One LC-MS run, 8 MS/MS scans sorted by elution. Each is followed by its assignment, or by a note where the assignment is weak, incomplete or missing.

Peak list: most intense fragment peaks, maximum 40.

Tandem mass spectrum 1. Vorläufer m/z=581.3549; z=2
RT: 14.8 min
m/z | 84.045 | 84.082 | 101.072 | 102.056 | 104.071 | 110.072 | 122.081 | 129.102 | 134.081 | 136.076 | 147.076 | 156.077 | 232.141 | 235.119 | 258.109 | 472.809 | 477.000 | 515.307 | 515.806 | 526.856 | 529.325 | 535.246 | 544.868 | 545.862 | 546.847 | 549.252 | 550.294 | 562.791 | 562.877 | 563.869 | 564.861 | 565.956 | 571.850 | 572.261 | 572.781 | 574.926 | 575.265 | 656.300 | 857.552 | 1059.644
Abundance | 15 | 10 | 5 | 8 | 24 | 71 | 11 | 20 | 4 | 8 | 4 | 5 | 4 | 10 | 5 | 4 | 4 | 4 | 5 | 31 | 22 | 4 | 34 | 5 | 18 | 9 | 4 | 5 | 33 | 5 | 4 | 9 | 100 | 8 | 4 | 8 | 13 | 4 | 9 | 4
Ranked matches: no peptide assigned

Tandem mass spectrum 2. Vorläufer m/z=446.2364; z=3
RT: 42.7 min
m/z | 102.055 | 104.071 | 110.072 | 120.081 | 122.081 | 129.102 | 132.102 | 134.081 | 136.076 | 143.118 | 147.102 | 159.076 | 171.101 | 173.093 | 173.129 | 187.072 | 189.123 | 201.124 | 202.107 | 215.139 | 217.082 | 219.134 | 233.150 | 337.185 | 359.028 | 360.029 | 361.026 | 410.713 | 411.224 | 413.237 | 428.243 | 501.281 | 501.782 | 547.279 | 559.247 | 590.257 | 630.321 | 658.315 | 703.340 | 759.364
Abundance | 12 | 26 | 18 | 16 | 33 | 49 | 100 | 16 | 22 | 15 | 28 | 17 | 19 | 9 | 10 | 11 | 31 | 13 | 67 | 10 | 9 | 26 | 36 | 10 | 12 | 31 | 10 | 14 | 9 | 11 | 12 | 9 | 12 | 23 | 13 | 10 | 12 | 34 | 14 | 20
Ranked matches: none found

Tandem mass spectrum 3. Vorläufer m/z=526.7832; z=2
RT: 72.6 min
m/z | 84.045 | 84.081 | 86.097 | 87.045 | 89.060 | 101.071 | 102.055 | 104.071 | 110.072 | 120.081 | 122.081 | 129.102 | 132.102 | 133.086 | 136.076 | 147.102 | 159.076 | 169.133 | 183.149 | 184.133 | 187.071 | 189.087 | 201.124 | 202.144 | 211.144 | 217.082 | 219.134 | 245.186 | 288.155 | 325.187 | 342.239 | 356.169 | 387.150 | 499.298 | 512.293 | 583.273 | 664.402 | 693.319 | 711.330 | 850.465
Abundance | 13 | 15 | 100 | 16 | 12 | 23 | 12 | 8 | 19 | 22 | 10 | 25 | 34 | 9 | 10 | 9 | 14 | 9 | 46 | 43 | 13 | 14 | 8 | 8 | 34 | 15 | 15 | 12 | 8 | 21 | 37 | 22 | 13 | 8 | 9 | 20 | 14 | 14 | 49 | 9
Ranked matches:
1. QEEPVQPLL [very likely, 90%]
Mods: none
Ion assignments: 84.045 = E-H2O immonium, 86.097 = L/I immonium, 101.071 = a1, 102.055 = E immonium, 132.102 = y1, 245.186 = y2, 325.187 = PVQ internal, 342.239 = y3, 387.150 = b3, 583.273 = b5, 693.319 = b6-H2O, 711.330 = b6

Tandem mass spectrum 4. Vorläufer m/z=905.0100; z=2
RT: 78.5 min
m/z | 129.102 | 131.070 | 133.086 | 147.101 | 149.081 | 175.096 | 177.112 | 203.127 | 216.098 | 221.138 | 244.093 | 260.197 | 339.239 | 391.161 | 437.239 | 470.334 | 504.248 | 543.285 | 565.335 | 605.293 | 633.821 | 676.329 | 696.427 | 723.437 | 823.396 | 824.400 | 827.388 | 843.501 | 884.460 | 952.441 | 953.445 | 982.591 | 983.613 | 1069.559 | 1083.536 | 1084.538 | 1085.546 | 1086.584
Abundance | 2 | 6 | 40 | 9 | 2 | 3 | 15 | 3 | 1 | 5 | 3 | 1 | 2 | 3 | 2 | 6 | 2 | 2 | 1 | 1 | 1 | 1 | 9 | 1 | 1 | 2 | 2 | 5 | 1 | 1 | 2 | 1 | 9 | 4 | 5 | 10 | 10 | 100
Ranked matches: unidentified

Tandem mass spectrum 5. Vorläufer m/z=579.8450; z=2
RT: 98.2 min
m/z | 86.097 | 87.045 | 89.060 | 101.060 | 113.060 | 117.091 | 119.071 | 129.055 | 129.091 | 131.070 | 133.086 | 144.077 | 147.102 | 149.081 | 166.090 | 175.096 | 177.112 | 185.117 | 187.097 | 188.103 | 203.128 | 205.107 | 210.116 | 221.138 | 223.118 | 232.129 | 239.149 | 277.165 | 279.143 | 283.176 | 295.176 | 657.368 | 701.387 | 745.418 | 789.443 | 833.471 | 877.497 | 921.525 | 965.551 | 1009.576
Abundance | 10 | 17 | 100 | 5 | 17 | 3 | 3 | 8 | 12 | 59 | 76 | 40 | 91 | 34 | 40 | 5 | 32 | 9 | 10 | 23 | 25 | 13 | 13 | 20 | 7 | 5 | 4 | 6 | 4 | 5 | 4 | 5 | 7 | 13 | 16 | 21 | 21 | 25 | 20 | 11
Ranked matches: unknown

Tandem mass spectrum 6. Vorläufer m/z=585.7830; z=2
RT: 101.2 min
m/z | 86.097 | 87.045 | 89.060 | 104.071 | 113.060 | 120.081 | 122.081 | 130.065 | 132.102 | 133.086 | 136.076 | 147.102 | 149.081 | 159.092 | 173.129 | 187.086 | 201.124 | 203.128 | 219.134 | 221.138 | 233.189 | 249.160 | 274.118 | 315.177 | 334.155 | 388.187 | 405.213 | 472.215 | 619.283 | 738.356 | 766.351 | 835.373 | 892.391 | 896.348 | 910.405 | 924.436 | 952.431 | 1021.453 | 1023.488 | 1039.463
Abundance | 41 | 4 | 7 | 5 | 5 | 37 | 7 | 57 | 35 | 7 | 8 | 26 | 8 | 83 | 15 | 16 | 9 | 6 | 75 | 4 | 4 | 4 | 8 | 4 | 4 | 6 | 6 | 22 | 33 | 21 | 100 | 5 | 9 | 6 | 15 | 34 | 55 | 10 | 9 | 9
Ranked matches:
1. READFFWSL [very likely, 95%]
Mods: none
Ion assignments: 86.097 = L/I immonium, 120.081 = F immonium, 132.102 = y1, 159.092 = W immonium, 201.124 = y2-H2O, 219.134 = y2, 274.118 = WS internal, 334.155 = FW internal, 405.213 = y3, 472.215 = b4, 619.283 = b5, 738.356 = a6, 766.351 = b6, 924.436 = a7, 952.431 = b7, 1021.453 = b8-H2O, 1039.463 = b8

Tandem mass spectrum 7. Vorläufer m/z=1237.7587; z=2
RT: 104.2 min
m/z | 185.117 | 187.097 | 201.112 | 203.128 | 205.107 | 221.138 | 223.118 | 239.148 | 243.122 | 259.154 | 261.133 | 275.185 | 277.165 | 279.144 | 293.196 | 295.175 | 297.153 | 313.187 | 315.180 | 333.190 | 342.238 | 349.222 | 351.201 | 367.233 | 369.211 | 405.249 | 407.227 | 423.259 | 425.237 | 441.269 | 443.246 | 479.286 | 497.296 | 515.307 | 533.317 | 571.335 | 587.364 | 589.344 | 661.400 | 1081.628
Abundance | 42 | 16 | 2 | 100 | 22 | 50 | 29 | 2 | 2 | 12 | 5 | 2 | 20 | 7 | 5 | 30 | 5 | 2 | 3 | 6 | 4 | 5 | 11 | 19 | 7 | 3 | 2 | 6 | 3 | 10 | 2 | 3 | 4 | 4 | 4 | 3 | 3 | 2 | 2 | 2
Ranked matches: not identified

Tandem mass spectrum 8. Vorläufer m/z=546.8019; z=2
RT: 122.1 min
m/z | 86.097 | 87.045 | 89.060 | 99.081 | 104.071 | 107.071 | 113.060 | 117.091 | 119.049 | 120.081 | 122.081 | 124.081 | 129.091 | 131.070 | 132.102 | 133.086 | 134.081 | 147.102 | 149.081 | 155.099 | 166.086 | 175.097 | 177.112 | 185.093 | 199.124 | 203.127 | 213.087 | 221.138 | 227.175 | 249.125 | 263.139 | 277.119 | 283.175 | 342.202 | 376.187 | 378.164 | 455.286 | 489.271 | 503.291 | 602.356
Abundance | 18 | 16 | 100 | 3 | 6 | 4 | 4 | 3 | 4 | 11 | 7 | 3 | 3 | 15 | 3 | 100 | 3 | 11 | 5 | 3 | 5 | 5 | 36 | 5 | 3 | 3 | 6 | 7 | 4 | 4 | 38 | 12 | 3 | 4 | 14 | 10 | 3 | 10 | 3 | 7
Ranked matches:
1. FEVILIDPF [near certain, 99%]
Mods: none
Ion assignments: 86.097 = L/I immonium, 120.081 = F immonium, 166.086 = y1, 249.125 = a2, 263.139 = y2, 277.119 = b2, 342.202 = EVI internal, 376.187 = b3, 378.164 = y3, 455.286 = EVIL internal, 489.271 = b4, 602.356 = b5

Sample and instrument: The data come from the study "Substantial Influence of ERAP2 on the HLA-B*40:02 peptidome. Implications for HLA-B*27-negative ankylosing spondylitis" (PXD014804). The sample was prepared from Homo sapiens. Conditions of this sample: strain: HMy2.C1R transfected with HLA-B*40:02; material: B lymphoblastoid cells; extract: HLA class I-bound peptides (W6/32 immunoaffinity, acid elution). Was there a digestion step? No, the peptides were measured without protease treatment. Acquisition details: instrument Q Exactive, fragmentation HCD.